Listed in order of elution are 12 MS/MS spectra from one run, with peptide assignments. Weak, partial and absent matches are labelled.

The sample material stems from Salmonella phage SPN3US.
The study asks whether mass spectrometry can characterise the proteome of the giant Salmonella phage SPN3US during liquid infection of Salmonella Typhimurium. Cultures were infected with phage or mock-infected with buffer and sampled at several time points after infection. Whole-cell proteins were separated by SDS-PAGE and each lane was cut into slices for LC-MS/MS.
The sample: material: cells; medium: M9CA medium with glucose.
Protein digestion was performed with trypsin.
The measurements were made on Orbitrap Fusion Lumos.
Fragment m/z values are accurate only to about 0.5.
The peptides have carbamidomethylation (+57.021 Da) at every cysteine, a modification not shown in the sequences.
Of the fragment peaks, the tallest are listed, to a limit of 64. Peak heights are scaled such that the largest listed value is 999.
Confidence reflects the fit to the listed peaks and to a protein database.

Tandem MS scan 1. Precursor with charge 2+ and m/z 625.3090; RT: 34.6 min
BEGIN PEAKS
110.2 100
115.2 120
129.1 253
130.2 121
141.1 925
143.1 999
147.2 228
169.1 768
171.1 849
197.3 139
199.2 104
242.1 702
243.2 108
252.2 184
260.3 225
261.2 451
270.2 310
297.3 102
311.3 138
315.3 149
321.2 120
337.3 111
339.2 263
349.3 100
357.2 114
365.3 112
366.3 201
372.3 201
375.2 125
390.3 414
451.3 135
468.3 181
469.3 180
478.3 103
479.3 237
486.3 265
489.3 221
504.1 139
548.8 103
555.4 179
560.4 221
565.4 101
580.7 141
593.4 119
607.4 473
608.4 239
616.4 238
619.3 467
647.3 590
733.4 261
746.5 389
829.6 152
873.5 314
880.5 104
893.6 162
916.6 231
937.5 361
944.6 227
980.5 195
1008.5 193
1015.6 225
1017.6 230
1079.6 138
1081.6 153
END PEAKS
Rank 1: (+26)-AATSM(ox)VSAVEGGK
Match confidence: 80%
Matched peaks:
147.2 y1
261.2 y3
390.3 y4
489.3 y5
560.4 y6
647.3 y7
746.5 y8
980.5 y10
1081.6 y11
169.1 b2
270.2 b3
357.2 b4
129.1 y1-H2O
252.2 b3-H2O
339.2 b4-H2O
486.3 b5-H2O
141.1 a2
242.1 a3
733.4 a8
616.4 precursor-H2O++

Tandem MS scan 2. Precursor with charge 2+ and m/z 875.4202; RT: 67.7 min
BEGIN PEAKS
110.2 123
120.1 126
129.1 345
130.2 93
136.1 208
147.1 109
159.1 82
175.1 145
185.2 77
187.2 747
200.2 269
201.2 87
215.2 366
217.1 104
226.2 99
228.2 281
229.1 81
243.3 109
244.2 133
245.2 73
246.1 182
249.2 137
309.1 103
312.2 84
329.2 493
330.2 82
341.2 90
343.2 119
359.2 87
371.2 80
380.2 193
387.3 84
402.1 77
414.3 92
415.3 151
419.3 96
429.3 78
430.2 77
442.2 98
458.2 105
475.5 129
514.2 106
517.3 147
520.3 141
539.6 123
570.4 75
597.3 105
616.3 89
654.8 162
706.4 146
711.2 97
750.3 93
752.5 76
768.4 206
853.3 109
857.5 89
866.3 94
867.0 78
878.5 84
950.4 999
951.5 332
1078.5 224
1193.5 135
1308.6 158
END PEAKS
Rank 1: TINLN(deam)DKPFWCNAR
Match confidence: 99%
Modified residues: deamidation on N5
Intensity explained: 55%
Matched peaks:
175.1 y1
246.1 y2
520.3 y4
706.4 y5
853.3 y6
950.4 y7
1078.5 y8
1193.5 y9
597.3 y9++
1308.6 y10
654.8 y10++
768.4 y12++
215.2 b2
329.2 b3
442.2 b4
228.2 y2-H2O
343.2 y3-NH3
312.2 b3-NH3
187.2 a2
414.3 a4
866.3 precursor-H2O++
120.1 imm(F)
159.1 imm(W)
951.5 y7 13C

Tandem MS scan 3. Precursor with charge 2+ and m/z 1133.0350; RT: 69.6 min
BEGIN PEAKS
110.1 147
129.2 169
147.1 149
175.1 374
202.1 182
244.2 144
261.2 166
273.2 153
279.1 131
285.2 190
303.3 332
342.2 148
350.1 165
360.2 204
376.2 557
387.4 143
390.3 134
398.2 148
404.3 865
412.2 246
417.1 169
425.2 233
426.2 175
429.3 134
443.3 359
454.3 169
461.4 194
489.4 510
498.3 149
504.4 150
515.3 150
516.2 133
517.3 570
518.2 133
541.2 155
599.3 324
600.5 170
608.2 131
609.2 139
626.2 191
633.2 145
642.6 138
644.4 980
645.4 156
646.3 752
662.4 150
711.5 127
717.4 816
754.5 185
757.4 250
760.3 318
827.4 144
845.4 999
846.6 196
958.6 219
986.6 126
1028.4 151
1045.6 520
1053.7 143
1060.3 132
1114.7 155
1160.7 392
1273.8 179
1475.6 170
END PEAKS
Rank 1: SANSTNSQSDLDSIQAEITQR
Match confidence: 99%
Modified residues: none
Intensity explained: 54%
Matched peaks:
175.1 y1
303.3 y2
404.3 y3
517.3 y4
646.3 y5
717.4 y6
845.4 y7
958.6 y8
1045.6 y9
1160.7 y10
1273.8 y11
1475.6 y13
273.2 b3
360.2 b4
461.4 b5
662.4 b7
285.2 y2-H2O
827.4 y7-H2O
342.2 b4-H2O
443.3 b5-H2O
644.4 b7-H2O
518.2 y4 13C
846.6 y7 13C

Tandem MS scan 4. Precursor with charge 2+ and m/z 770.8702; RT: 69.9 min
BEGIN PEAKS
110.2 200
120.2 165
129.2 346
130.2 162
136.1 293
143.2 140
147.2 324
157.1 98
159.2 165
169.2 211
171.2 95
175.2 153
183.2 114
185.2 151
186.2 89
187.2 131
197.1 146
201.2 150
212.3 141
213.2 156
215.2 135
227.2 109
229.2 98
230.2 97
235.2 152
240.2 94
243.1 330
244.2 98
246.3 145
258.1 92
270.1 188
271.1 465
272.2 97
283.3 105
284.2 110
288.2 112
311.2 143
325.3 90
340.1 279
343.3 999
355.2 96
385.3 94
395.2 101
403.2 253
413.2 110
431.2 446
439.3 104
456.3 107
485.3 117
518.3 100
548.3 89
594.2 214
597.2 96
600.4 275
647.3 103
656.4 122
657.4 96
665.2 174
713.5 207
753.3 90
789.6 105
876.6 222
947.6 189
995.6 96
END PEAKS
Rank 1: (+26)-EDCYAYLGSIPVK
Match confidence: 90%
Modified residues: an acetaldehyde adduct on the N-terminus
Intensity explained: 49%
Matched peaks:
147.2 y1
246.3 y2
343.3 y3
456.3 y4
600.4 y6
713.5 y7
876.6 y8
947.6 y9
271.1 b2
431.2 b3
594.2 b4
665.2 b5
129.2 y1-H2O
229.2 y2-NH3
325.3 y3-H2O
413.2 b3-H2O
647.3 b5-H2O
243.1 a2
403.2 a3
136.1 imm(Y)

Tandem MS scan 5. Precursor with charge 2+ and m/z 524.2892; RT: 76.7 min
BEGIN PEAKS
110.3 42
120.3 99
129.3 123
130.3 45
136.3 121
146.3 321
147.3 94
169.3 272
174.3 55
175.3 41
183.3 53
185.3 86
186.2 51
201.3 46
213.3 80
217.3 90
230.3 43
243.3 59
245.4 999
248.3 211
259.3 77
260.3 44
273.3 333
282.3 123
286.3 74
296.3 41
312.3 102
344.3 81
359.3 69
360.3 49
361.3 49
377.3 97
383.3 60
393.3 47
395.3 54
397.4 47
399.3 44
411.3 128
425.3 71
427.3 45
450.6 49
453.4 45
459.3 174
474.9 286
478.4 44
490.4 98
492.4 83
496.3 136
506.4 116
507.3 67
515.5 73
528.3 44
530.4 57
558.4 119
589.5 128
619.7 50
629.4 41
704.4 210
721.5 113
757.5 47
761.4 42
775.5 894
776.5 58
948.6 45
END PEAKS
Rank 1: none found

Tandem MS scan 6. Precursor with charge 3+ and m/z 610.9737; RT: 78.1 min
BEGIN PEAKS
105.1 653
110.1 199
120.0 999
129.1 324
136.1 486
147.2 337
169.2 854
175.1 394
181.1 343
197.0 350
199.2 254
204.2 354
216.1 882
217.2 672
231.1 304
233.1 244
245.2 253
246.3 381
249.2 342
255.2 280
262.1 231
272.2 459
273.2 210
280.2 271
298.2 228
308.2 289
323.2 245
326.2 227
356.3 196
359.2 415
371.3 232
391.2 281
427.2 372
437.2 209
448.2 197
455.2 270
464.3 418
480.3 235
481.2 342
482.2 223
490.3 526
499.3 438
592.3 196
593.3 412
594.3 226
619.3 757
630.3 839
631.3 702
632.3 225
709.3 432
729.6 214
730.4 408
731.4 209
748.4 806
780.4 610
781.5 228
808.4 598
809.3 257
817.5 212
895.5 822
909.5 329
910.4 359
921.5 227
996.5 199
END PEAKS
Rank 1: SQGVGHELIEAVENYGK selected as M+1
Match confidence: 99%
Modified residues: none
Intensity explained: 23%
Matched peaks:
147.2 y1
204.2 y2
481.2 y4
709.3 y6
780.4 y7
909.5 y8
455.2 y8++
216.1 b2
921.5 b9
129.1 y1-H2O
592.3 y5-H2O
255.2 b3-H2O
245.2 a3
110.1 imm(H)
136.1 imm(Y)
781.5 y7 13C

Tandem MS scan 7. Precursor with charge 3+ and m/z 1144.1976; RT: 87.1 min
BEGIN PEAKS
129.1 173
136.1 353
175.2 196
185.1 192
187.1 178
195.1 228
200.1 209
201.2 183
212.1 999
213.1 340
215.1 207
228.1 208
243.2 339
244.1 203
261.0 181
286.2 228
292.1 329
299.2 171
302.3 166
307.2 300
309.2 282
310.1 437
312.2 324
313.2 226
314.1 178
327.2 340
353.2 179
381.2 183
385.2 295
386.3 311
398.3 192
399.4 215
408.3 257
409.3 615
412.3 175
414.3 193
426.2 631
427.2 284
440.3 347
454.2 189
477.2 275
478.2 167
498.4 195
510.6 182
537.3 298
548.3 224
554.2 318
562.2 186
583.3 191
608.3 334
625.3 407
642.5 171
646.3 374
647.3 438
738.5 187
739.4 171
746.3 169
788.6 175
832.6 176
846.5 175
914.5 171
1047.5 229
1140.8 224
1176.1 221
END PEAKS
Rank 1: NPDVQALLNDAPALGDYLDDDSR(cit)EHFAGLCK
Match confidence: 35%
Matched peaks:
307.2 y2
477.2 y4
548.3 y5
1140.8 y20++
1176.1 y21++
212.1 b2
327.2 b3
426.2 b4
554.2 b5
625.3 b6
738.5 b7
129.1 y1-H2O
195.1 b2-NH3
309.2 b3-H2O
310.1 b3-NH3
537.3 b5-NH3
608.3 b6-NH3
299.2 a3
398.3 a4
832.6 y7 or y14++
136.1 imm(Y)

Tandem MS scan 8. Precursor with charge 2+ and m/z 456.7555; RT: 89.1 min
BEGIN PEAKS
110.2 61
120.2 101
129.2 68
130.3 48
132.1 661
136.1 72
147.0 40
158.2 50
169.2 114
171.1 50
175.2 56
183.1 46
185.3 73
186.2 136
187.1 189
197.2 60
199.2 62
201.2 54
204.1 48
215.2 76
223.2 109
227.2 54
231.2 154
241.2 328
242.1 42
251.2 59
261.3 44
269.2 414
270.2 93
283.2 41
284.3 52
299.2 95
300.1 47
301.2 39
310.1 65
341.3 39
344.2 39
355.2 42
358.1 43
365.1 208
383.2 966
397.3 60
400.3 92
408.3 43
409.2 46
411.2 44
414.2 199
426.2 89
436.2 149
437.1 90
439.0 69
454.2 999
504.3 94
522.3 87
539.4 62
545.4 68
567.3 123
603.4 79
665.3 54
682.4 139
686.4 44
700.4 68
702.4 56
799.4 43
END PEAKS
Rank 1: (+26)-ELNAIDVL
Match confidence: 85%
Modified residues: an acetaldehyde adduct on the N-terminus
Intensity explained: 56%
Matched peaks:
132.1 y1
231.2 y2
269.2 b2
383.2 b3
454.2 b4
567.3 b5
682.4 b6
251.2 b2-H2O
365.1 b3-H2O
436.2 b4-H2O
665.3 b6-NH3
241.2 a2
355.2 a3
426.2 a4

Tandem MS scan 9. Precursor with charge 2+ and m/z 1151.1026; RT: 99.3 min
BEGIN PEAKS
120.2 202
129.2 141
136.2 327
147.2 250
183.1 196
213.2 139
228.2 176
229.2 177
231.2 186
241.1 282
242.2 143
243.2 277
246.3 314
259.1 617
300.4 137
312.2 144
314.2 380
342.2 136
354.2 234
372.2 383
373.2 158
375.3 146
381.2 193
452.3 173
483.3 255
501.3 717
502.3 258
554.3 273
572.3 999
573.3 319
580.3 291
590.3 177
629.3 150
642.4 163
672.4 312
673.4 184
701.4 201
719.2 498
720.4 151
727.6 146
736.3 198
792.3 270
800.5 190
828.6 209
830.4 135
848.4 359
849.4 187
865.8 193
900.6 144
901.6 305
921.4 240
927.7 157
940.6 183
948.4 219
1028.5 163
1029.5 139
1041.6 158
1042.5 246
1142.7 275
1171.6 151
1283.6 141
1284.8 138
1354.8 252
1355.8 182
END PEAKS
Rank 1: (ac)-SELEAFEVALENVRPTVEVK
Match confidence: 90%
Modified residues: acetylation on the N-terminus
Intensity explained: 61%
Matched peaks:
147.2 y1
246.3 y2
375.3 y3
672.4 y6
828.6 y7
927.7 y8
1041.6 y9
1283.6 y11
642.4 y11++
1354.8 y12
727.6 y13++
259.1 b2
372.2 b3
501.3 b4
572.3 b5
719.2 b6
848.4 b7
1028.5 b18++
129.2 y1-H2O
228.2 y2-H2O
229.2 y2-NH3
241.1 b2-H2O
354.2 b3-H2O
483.3 b4-H2O
554.3 b5-H2O
701.4 b6-H2O
830.4 b7-H2O
231.2 a2
120.2 imm(F)
502.3 b4 13C
573.3 b5 13C
720.4 b6 13C
849.4 b7 13C
1284.8 y11 13C
1355.8 y12 13C

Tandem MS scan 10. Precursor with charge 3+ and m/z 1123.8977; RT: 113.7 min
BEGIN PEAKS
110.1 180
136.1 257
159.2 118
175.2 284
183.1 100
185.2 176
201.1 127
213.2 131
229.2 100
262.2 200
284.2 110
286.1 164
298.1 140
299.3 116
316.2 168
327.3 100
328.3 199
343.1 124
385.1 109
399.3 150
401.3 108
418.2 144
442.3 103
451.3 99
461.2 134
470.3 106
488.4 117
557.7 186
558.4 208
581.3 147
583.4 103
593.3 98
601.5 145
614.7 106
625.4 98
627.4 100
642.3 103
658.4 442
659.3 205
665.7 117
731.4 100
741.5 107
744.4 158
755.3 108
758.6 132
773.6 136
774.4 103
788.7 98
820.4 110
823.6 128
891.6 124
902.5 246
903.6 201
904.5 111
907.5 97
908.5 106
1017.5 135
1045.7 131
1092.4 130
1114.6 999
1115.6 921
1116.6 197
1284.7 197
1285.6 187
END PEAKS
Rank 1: EADYYLN(deam)EHLPDIAIVDLGLPDEDGLSLIR
Match confidence: 80%
Other contenders: EADYYLNEHLPDIAIVDLGLPDEDGLSLIR selected as M+1 [5%]
Either deamidation, or the instrument picked a heavier isotope.
Matched peaks under the best match:
175.2 y1
401.3 y3
488.4 y4
601.5 y5
658.4 y6
773.6 y7
902.5 y8
1017.5 y9
1114.6 y10
1284.7 y12
201.1 b2
316.2 b3
642.3 b5
755.3 b6
625.4 b10++
731.4 b12++
823.6 b14++
470.3 y4-H2O
583.4 y5-H2O
183.1 b2-H2O
298.1 b3-H2O
110.1 imm(H)
136.1 imm(Y)
659.3 y6 13C
1285.6 y12 13C

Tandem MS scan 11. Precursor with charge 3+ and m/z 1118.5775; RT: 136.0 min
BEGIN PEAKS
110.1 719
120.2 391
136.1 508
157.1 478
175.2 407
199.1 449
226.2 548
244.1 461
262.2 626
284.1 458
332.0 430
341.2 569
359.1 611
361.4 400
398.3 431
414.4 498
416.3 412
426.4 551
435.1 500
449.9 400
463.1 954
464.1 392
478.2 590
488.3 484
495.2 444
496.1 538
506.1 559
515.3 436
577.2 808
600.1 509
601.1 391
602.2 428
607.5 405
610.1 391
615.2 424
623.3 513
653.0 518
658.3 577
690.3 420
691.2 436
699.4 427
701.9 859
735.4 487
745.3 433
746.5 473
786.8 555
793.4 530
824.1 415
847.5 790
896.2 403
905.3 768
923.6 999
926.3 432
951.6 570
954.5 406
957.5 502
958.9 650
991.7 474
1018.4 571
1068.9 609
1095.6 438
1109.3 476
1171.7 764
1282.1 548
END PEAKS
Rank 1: unidentified

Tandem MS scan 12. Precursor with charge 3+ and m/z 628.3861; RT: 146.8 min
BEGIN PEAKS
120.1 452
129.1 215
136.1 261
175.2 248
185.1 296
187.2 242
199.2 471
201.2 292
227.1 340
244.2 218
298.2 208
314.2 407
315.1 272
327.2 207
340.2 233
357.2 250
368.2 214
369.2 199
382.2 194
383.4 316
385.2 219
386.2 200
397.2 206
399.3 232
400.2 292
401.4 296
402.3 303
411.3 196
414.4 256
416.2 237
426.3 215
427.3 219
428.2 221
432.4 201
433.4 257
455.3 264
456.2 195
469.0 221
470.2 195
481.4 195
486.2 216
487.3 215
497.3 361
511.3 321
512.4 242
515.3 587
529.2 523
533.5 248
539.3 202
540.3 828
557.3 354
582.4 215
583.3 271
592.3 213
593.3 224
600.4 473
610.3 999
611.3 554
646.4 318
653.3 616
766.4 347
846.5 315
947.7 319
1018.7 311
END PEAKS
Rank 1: (+26)-TVLAELLVATSLLTATLK
Match confidence: 85%
Modified residues: an acetaldehyde adduct on the N-terminus
Intensity explained: 32%
Matched peaks:
432.4 y4
533.5 y5
646.4 y6
846.5 y8
947.7 y9
1018.7 y10
227.1 b2
340.2 b3
411.3 b4
540.3 b5
653.3 b6
766.4 b7
469.0 b9++
129.1 y1-H2O
610.3 b12-H2O++
199.2 a2